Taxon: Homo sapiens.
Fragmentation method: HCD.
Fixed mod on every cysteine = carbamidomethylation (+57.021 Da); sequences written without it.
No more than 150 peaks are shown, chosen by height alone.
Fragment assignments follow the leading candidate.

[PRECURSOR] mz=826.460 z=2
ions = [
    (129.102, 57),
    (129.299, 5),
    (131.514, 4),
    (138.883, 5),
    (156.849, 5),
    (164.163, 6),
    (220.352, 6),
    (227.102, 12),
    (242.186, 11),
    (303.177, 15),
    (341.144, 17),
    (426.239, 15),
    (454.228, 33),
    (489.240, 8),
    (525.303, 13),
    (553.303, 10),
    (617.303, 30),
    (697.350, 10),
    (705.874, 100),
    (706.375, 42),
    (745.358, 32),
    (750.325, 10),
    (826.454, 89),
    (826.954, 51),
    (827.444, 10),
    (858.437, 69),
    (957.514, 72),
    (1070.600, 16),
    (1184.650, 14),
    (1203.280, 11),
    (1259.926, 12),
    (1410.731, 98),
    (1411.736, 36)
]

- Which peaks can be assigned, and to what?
  227.10 -> int. PE | 242.19 -> b2+ | 303.18 -> y2+ | 341.14 -> int. PEN | 454.23 -> int. PENI | 489.24 -> y4+ | 617.30 -> y5+ | 697.35 -> y12-NH3++ | 705.87 -> y12++ | 706.38 -> y12++ 13C | 745.36 -> y6+ | 858.44 -> y7+ | 957.51 -> y8+ | 1070.60 -> y9+ | 1184.65 -> y10+ | 1410.73 -> y12+ | 1411.74 -> y12+ 13C

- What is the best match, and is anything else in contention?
  LKPENIVLQQGEQR (prob. 0.99)

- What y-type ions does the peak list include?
  y2, y4, y5, y6, y7, y8, y9, y10 and y12.

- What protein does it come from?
  Inhibitor of nuclear factor kappa-B kinase subunit beta (IKBKB, O14920), residues 146 to 159.